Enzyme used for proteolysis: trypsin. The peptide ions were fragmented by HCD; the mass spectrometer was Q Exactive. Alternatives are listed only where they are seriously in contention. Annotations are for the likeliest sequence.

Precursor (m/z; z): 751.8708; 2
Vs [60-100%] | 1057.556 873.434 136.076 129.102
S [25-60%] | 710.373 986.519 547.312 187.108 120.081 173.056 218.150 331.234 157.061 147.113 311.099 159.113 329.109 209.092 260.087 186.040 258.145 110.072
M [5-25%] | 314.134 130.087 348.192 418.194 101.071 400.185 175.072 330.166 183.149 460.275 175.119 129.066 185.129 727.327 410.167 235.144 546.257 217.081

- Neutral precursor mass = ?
  The m/z less the proton mass (1.00728), all multiplied by 2, is 1501.727 Da.

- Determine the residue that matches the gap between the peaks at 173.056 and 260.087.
  Gap of 87.031 observed, consistent with residue mass 87.032 for serine (S).

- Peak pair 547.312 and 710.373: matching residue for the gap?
  gap=163.061; residue=tyrosine (Y); residue mass=163.063

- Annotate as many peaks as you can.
  147.113 y1+ +K; 218.150 y2+ +A; 331.234 y3+ +I; 460.275 y4+ +E; 547.312 y5+ +S; 710.373 y6+ +Y; 873.434 y7+ +Y; 986.519 y8+ +L; 1057.556 y9+ +A; 173.056 b2+ +GN[+0.9840]; 260.087 b3+ +S; 129.102 y1-H2O+; 130.087 y1-NH3+; 329.109 b4-H2O+; 157.061 int SS-H2O; 159.113 int SV-CO; 175.072 int SS; 185.129 int AL; 187.108 int SV; 217.081 int SE; 258.145 int SVA; 330.166 int SEI; 348.192 int ALY; 136.076 immonium Y

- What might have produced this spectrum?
  #1 GN[+0.9840]SSVALYYSEIAK: 0.98

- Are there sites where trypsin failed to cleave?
  Count: 0.